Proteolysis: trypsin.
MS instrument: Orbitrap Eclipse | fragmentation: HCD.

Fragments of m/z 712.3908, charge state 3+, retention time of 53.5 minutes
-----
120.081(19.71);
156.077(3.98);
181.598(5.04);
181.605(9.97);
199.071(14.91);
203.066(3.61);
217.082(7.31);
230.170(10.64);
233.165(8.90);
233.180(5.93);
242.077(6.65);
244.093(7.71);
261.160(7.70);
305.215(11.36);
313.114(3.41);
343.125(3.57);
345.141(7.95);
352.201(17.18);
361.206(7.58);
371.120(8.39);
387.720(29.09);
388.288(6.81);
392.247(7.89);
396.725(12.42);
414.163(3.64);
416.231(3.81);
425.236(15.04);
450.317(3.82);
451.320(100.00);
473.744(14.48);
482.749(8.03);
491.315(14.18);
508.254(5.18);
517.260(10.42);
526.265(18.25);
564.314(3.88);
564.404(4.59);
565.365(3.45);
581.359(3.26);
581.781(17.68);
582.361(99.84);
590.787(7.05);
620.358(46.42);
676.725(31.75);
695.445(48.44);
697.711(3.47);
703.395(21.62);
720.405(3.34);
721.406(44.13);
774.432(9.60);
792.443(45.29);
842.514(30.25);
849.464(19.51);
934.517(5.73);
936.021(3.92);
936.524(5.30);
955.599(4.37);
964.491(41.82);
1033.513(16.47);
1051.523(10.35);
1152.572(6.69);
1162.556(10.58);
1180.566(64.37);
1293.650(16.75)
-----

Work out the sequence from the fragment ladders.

The precursor at m/z 712.3908, charge 3+, has a neutral mass of 2134.151 Da.

Here is the y series, read from the C-terminus and starting from water plus a proton (19.018):
y1 451.320: +432.302 = K(+304.21)
y2 582.361: +131.041 = M
y3 695.445: +113.084 = L/I
y4 842.514: +147.069 = F
y5 955.599: +113.085 = L/I
Taking the last y ion from MH+ leaves 1179.56 = residues not identified by this step

Here is the b series, read from the N-terminus and starting from a proton (1.007):
b1 392.247: +391.240 = S with the terminal +304.21
b2 491.315: +99.068 = V
b3 620.358: +129.043 = E
b4 721.406: +101.048 = T
b5 792.443: +71.037 = A
b6 849.464: +57.021 = G
b7 964.491: +115.027 = D
b8 1051.523: +87.032 = S
b9 1180.566: +129.043 = E
b10 1293.650: +113.084 = L/I

We match the spectrum to [TMTpro]-SVETAGDSELFLMK[TMTpro], calculated mass 2134.148 Da. The ladders do not distinguish L from I.

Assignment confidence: 99%
Fragment annotation:
- y1, 451.320
- y2, 582.361
- b9, 1180.566
- y3, 695.445
- b3, 620.358
- b5, 792.443
- b4, 721.406
- b7, 964.491
- y4, 842.514
- b4-H2O, 703.395
- Imm-F, 120.081
- b6, 849.464
- b10, 1293.650
- b8-H2O, 1033.513
- int(SE-H2O), 199.071
- b2, 491.315
- cleaved tag, 305.215
- b9-H2O, 1162.556
- b8, 1051.523
- b5-H2O, 774.432
- int(LF-CO), 233.165
- int(TAGD), 345.141
- b1, 392.247
- int(AGD), 244.093
- int(LF), 261.160
- int(SE), 217.082
- a9, 1152.572
- y5, 955.599
- int(DS), 203.066